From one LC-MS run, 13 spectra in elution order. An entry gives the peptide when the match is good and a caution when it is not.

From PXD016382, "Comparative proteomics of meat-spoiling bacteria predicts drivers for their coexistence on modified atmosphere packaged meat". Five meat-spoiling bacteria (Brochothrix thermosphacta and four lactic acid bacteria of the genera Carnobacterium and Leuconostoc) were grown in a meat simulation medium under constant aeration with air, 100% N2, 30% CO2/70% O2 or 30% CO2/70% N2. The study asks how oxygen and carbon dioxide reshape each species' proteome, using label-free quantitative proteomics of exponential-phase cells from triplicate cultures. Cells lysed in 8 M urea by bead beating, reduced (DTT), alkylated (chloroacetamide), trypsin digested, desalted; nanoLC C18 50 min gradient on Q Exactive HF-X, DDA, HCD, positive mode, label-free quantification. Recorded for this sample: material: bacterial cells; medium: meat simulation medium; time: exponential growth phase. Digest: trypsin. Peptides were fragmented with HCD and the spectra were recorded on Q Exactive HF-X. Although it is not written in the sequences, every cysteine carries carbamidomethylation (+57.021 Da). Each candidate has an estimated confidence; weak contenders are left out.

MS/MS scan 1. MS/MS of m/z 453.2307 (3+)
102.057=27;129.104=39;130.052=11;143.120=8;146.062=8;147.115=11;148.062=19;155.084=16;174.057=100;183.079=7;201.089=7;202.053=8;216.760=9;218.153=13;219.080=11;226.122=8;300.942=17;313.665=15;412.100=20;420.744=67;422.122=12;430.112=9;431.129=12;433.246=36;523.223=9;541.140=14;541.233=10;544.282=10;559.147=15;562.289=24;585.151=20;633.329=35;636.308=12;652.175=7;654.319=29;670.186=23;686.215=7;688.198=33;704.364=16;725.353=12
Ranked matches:
  EADD[Dehydrated]KIAAESQAK: weak, 45%
  EAD[Dehydrated]DKIAAESQAK: weak, 40%
  another sequence or form: very weak, 15%
What each peak is (best match):
129.104 y1-H2O
433.246 y4
633.329 y6
654.319 b6
102.057 a1
562.289 y5
704.364 y7
218.153 y2
636.308 b6-H2O
725.353 b7
147.115 y1
541.233 b5
544.282 y5-H2O
523.223 b5-H2O
201.089 b2
183.079 b2-H2O

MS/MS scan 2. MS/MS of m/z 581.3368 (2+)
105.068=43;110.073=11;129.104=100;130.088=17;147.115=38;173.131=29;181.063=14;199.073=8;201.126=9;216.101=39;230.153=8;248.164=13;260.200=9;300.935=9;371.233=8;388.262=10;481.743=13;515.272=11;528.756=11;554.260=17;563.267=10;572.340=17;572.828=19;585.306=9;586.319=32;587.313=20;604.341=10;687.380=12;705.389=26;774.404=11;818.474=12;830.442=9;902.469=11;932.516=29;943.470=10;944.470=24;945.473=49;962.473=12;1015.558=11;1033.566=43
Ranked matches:
  KTNLTTDQLK: very strong, 99%
Formula: C49H88N14O18 | Precursor mass error: +16.3 ppm | Backbone bonds with an ion: 8 of 9 | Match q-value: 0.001 | Order taken from the database: T6-D7
What each peak is:
129.104 y1-H2O
1033.566 y9
147.115 y1
932.516 y8
705.389 y6
587.313 y5-NH3
572.828 parent-NH3(2+)
130.088 y1-NH3
687.380 y6-H2O
818.474 y7
902.469 b8
774.404 b7
1015.558 b9
604.341 y5
388.262 y3
260.200 y2
371.233 y3-NH3
230.153 b2

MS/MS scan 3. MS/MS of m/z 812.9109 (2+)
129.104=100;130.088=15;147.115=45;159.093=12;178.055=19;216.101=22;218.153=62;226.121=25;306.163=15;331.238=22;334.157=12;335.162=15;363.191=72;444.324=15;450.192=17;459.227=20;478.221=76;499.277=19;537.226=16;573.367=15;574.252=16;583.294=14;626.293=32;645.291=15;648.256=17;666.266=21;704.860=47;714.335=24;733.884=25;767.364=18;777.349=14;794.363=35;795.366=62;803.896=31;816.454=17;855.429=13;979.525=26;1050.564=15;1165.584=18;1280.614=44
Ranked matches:
  TNKDDAYQDELIAK selected as M+1: very strong, 99%
Formula: C69H110N18O27 | Backbone bonds with an ion: 11 of 13 | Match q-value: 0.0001 | Order taken from the database: T1-N2, Q8-D9
What each peak is:
129.104 y1-H2O
218.153 y2
704.860 y12(2+)
147.115 y1
1280.614 y11
803.896 parent-NH3(2+)
979.525 y8
331.238 y3
216.101 b2
459.227 b4
1165.584 y10
816.454 y7
574.252 b5
573.367 y5
1050.564 y9
130.088 y1-NH3
645.291 b6
444.324 y4
583.294 y10(2+)

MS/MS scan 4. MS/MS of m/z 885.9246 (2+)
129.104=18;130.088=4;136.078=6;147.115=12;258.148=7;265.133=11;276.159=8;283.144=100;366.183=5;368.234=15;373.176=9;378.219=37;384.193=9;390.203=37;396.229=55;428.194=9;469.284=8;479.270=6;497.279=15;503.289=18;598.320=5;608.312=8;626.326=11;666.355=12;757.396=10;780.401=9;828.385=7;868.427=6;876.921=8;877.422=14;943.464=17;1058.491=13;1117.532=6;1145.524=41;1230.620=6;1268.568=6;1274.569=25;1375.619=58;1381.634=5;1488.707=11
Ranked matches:
  D[Dehydrated]GKITESDYNYINEK: strong, 90%
Formula: C77H115N19O29 | Precursor mass error: +13.5 ppm | Backbone bonds with an ion: 12 of 14 | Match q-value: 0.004 | Order taken from the database: D1-K3
What each peak is:
283.144 b3
1375.619 y11
396.229 b4
1145.524 y9
378.219 b4-H2O
390.203 y3
1274.569 y10
129.104 y1-H2O
503.289 y4
943.464 y7
497.279 b5
368.234 a4
877.422 parent-H2O(2+) isotope
1058.491 y8
666.355 y5
147.115 y1
265.133 b3-H2O
1488.707 y12
626.326 b6
780.401 y6
373.176 y3-NH3
876.921 parent-H2O(2+)
276.159 y2
469.284 a5
608.312 b6-H2O
828.385 b8
258.148 y2-H2O
136.078 imm. Y
479.270 b5-H2O
1268.568 b11
1381.634 b12
130.088 y1-NH3

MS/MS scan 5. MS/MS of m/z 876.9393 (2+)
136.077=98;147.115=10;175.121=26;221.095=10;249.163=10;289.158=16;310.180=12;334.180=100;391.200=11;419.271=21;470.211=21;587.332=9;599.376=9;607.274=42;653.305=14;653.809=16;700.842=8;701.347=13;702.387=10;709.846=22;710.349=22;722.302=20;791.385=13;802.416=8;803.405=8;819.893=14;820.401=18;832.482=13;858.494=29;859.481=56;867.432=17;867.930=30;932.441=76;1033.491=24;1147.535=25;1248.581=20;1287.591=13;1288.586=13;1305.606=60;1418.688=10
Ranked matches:
  IGYLGTNTPIDHCYK selected as M+1: very strong, 99%
Formula: C78H118N20O24S | Backbone bonds with an ion: 13 of 14 | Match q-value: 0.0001 | Order taken from the database: P9-I10
What each peak is:
334.180 b3
136.077 imm. Y
932.441 y7
1305.606 y11
607.274 y4
867.930 parent-NH3(2+)
1147.535 y9
1033.491 y8
710.349 y12(2+) isotope
709.846 y12(2+)
470.211 y3
1248.581 y10
722.302 y5
820.401 y14(2+) isotope
867.432 parent-H2O(2+)
653.809 y11(2+) isotope
819.893 y14(2+)
653.305 y11(2+)
1288.586 y11-NH3
1287.591 y11-H2O
791.385 y13(2+)
701.347 y12-H2O(2+) isotope
310.180 y2
391.200 GYLG internal
221.095 GY internal
147.115 y1
1418.688 y12
587.332 b6-H2O
802.416 b8-H2O
803.405 b8-NH3
700.842 y12-H2O(2+)

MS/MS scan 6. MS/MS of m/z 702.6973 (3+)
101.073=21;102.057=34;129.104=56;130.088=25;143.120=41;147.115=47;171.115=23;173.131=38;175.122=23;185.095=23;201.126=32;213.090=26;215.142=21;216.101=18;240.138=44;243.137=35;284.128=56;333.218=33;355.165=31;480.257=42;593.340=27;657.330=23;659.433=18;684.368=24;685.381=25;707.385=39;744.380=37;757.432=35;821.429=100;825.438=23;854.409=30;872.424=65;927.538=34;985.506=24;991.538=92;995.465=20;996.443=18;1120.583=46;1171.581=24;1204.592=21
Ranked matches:
  EKGLNDSQLEGLNNLM[Oxidation]SVK selected as M+1: very strong, 99%
Formula: C87H149N25O33S | Backbone bonds with an ion: 11 of 18 | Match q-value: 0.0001 | Order taken from the database: E1-D6, S7-Q8, S17-V18
What each peak is:
821.429 y7
991.538 y9
872.424 b8
129.104 y1-H2O
147.115 y1
1120.583 y10
240.138 b2-H2O
480.257 y4
143.120 GL-CO internal
707.385 y6
757.432 y7-CH4SO
243.137 LE internal
927.538 y9-CH4SO
102.057 a1
333.218 y3
854.409 b8-H2O
593.340 y5
130.088 y1-NH3
985.506 b9
1171.581 b11
171.115 GL internal
657.330 b6
101.073 imm. Q
215.142 LE-CO internal
216.101 SQ internal

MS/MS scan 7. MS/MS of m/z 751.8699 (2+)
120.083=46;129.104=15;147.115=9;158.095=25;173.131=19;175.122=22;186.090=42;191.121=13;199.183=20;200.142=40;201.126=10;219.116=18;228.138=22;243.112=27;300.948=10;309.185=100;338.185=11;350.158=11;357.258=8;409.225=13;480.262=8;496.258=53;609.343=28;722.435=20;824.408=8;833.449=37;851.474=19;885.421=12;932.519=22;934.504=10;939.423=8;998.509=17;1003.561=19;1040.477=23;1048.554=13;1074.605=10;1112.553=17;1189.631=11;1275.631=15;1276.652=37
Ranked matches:
  NAGFNM[Oxidation]ELISAYR selected as M+1: very strong, 99%
Formula: C65H100N18O21S | Backbone bonds with an ion: 11 of 12 | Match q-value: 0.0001 | Order taken from the database: N1-A2
What each peak is:
496.258 y4
120.083 imm. F
186.090 b2
609.343 y5
243.112 b3
158.095 a2
175.122 y1
722.435 y6
173.131 IS-CO internal
851.474 y7
1112.553 y9
998.509 y8
409.225 y3
1048.554 y9-CH4SO
338.185 y2
201.126 IS internal

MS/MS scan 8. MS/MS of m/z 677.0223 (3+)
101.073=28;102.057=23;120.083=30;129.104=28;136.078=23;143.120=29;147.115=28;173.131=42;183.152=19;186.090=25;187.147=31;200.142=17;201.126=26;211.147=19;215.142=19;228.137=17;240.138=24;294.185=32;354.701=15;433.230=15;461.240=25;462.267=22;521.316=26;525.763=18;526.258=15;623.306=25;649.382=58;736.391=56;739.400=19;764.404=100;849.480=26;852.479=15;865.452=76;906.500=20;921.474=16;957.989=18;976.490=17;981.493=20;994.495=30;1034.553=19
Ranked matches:
  IPLSHGMIGQETN[Deamidated]GAGGIFK selected as M+1: strong, 90%
Formula: C89H142N24O28S | Backbone bonds with an ion: 11 of 19 | Order taken from the database: L3-M7, N13-A15, G16-I18
What each peak is:
764.404 y8
865.452 y9
736.391 b7
173.131 LS-CO internal
294.185 y2
120.083 imm. F
994.495 y10
129.104 y1-H2O
147.115 y1
101.073 imm. Q
201.126 LS internal
521.316 y5
849.480 b8
186.090 GQ internal
623.306 PLSHGM internal
102.057 imm. E
906.500 b9
211.147 b2
183.152 a2
1034.553 b10
957.989 y19(2+)
976.490 y10-H2O
228.137 GGI internal
433.230 y9(2+)

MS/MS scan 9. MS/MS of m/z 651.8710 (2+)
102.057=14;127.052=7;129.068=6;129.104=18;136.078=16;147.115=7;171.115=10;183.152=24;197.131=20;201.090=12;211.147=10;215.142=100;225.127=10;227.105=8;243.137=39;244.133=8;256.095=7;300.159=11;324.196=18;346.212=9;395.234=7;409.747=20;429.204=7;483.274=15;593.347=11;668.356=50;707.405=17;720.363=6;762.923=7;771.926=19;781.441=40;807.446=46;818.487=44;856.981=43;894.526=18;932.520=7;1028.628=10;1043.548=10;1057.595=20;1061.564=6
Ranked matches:
  GSEPIPAATAFIK selected as M+1: weak, 45%
  another sequence or form: weak, 55%
What each peak is:
818.487 y8
409.747 y8(2+)
1028.628 y10
127.052 b2-H2O
256.095 b3-H2O
147.115 y1

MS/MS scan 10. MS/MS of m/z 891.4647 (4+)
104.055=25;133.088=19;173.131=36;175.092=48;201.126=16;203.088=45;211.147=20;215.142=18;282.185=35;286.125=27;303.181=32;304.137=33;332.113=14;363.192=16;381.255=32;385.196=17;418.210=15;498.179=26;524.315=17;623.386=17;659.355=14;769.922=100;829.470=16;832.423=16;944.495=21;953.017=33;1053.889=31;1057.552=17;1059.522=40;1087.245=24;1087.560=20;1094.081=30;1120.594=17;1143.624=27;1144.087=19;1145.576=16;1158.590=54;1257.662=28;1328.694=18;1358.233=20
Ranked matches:
  MATVDSEISQTLVSLNDKNKEIEALNQQVSEK selected as M+1: strong, 85%
  another sequence or form: very weak, 15%
Formula: C149H253N41O57S | Backbone bonds with an ion: 8 of 31 | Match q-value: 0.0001 | Order taken from the database: M1-A2, D5-I8, S9-L12, S14-L25, N26-V29, S30-K32
What each peak is:
175.092 a2
203.088 b2
304.137 b3
1053.889 y28(3+)
1094.081 y19(2+)
1143.624 y20(2+)
286.125 b3-H2O
104.055 imm. M
1358.233 y24(2+)
1144.087 b21-NH3(2+)
1120.594 y30(3+)
385.196 b4-H2O
832.423 y7
363.192 y3
332.113 DSE internal

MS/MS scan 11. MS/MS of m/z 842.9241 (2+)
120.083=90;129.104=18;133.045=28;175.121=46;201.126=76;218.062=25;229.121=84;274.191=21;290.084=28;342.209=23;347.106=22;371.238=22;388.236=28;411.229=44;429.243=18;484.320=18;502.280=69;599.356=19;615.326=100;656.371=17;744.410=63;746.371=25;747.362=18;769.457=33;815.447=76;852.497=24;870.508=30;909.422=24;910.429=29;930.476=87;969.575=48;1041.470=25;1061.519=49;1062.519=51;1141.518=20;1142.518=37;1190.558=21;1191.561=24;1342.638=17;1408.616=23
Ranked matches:
  DLLSLTMYMPQNEK selected as M+2: strong, 90%
Formula: C73H119N17O24S2 | Backbone bonds with an ion: 7 of 13 | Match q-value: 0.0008 | Order taken from the database: D1-L2, T6-M7, P10-K14
What each peak is:
615.326 y5
229.121 b2
201.126 a2
411.229 b4-H2O
1142.518 y9 isotope
910.429 y7 isotope
746.371 y6
909.422 y7
342.209 b3
1141.518 y9
429.243 b4
129.104 y1-H2O

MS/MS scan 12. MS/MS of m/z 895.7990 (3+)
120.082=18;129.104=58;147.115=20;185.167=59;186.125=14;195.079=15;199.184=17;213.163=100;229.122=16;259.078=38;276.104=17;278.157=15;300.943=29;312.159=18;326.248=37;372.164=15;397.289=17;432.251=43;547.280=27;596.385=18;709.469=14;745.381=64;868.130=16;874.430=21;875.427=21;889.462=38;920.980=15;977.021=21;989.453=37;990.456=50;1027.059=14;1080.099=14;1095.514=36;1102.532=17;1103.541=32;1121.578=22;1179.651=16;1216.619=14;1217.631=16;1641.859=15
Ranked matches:
  QM[Oxidation]LDQVLDIFQIKPDYDLDVMK selected as M+2: weak, 60%
  another sequence or form: weak, 40%
What each peak is:
129.104 y1-H2O
889.462 parent-NH3(3+)
259.078 b2-NH3
1095.514 y9
977.021 y16(2+)
147.115 y1
120.082 imm. F
276.104 b2
372.164 b3-NH3
278.157 y2

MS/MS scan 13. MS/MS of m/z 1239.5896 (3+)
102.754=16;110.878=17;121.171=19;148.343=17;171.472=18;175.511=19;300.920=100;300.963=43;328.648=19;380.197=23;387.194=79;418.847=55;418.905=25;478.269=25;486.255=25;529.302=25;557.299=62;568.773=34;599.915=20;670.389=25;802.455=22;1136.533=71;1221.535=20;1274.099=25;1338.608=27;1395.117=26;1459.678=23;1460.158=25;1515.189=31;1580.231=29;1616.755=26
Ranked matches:
  SGLEVAIQEIESGASFISSN[Deamidated]EDDSIPYFAHCVSR selected as M+1: weak, 60%
  another sequence or form: weak, 40%
What each peak is:
387.194 b4
1136.533 y9
557.299 b6
568.773 y9(2+)
1515.189 y27-NH3(2+)
1580.231 y28(2+)
1338.608 y24(2+)
1395.117 y25(2+)
529.302 a6
486.255 b5
670.389 b7
1459.678 y26(2+)
1221.535 y22-H2O(2+)